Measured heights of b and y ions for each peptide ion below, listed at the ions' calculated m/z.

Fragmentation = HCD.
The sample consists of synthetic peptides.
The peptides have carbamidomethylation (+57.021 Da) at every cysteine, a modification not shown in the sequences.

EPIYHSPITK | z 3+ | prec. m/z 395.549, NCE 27
147.113, 150 = y1
229.652, 40 = y4++
248.160, 200 = y2
273.168, 10 = y5++
341.698, 640 = y6++
361.245, 40 = y3
423.229, 1000 = y7++
458.297, 170 = y4
479.771, 290 = y8++
528.298, 40 = y9++
545.329, 400 = y5
682.388, 200 = y6
845.452, 50 = y7

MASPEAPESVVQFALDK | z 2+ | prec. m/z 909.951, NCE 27
147.113, 20 = y1
203.085, 50 = b2
262.140, 50 = y2
290.117, 70 = b3
375.224, 50 = y3
446.261, 60 = y4
516.212, 60 = b5
587.249, 140 = b6
593.329, 60 = y5
616.830, 110 = y11++
652.348, 80 = y12++
721.388, 70 = y6
765.396, 680 = y14++
808.912, 190 = y15++
820.456, 90 = y7
919.525, 30 = y8
1006.557, 70 = y9
1135.599, 50 = y10
1232.652, 1000 = y11
1303.689, 190 = y12
1432.732, 50 = y13
1529.785, 100 = y14
1616.817, 10 = y15

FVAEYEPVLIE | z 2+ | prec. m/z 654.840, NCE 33
148.060, 870 = y1
247.144, 270 = b2
261.145, 1000 = y2
318.181, 130 = b3
374.229, 70 = y3
447.224, 170 = b4
570.350, 90 = y5
610.287, 180 = b5
739.330, 500 = b6
836.383, 190 = b7
935.451, 510 = b8
1048.535, 170 = b9

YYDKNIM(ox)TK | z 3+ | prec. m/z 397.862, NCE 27
147.113, 80 = y1
248.160, 90 = y2
254.644, 10 = y4++
327.134, 30 = b2
375.713, 230 = y6++
395.196, 150 = y3
433.226, 580 = y7++
508.280, 120 = y4
514.758, 1000 = y8++
622.323, 270 = y5
684.299, 30 = b5
750.418, 90 = y6
865.445, 60 = y7

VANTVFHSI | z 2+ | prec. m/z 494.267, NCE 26
110.071, 20 = imm(H)
132.102, 20 = y1
171.113, 690 = b2
219.134, 60 = y2
285.156, 80 = b3
352.192, 20 = y6++
356.193, 280 = y3
385.203, 20 = b7++
386.203, 110 = b4
409.214, 60 = y7++
428.719, 20 = b8++
444.732, 30 = y8++
503.261, 420 = y4
602.330, 340 = y5
703.377, 340 = y6
769.399, 20 = b7
817.420, 1000 = y7
856.431, 20 = b8
888.457, 540 = y8

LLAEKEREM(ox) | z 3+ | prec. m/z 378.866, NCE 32
166.053, 180 = y1
227.175, 100 = b2
295.096, 30 = y2
354.671, 490 = y5++
419.192, 230 = y6++
451.197, 310 = y3
454.711, 690 = y7++
511.253, 200 = y8++
580.240, 1000 = y4
708.334, 990 = y5
837.377, 430 = y6
908.414, 210 = y7

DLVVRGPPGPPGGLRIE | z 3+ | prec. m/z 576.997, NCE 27
148.060, 40 = y1
229.118, 290 = b2
261.145, 10 = y2
320.692, 10 = b6++
328.187, 100 = b3
369.219, 80 = b7++
371.216, 90 = y7++
417.745, 20 = b8++
419.743, 720 = y8++
446.256, 100 = b9++
494.782, 80 = b10++
496.780, 20 = y10++
543.309, 10 = b11++
545.306, 60 = y11++
573.817, 90 = y12++
583.356, 80 = b5
587.351, 30 = y5
640.378, 80 = b6
644.373, 110 = y6
651.867, 150 = y13++
701.402, 690 = y14++
737.430, 20 = b7
741.425, 1000 = y7
750.936, 810 = y15++
838.478, 60 = y8
891.505, 750 = b9
895.500, 70 = y9
992.552, 60 = y10

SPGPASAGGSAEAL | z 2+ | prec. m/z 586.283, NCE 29
132.102, 680 = y1
185.092, 20 = b2
203.139, 950 = y2
242.114, 20 = b3
332.182, 30 = y3
410.203, 110 = b5
497.235, 70 = b6
568.273, 170 = b7
625.294, 50 = b8
682.315, 180 = b9
769.348, 400 = b10
840.385, 740 = b11
969.427, 1000 = b12
1040.464, 310 = b13

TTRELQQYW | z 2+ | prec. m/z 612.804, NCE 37
203.103, 60 = b2
205.097, 760 = y1
301.169, 50 = b5++
359.204, 160 = b3
365.198, 120 = b6++
368.160, 300 = y2
429.227, 50 = b7++
488.246, 270 = b4
510.759, 30 = b8++
601.330, 460 = b5
729.389, 1000 = b6
857.448, 980 = b7
1020.511, 150 = b8
1022.505, 40 = y7

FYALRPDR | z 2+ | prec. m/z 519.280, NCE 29
175.119, 1000 = y1
311.139, 320 = b2
328.696, 50 = y5++
364.214, 120 = y6++
382.176, 190 = b3
387.199, 290 = y3
445.746, 170 = y7++
495.260, 20 = b4
543.300, 20 = y4
651.361, 150 = b5
656.384, 20 = y5
727.421, 60 = y6
863.441, 690 = b7
890.484, 10 = y7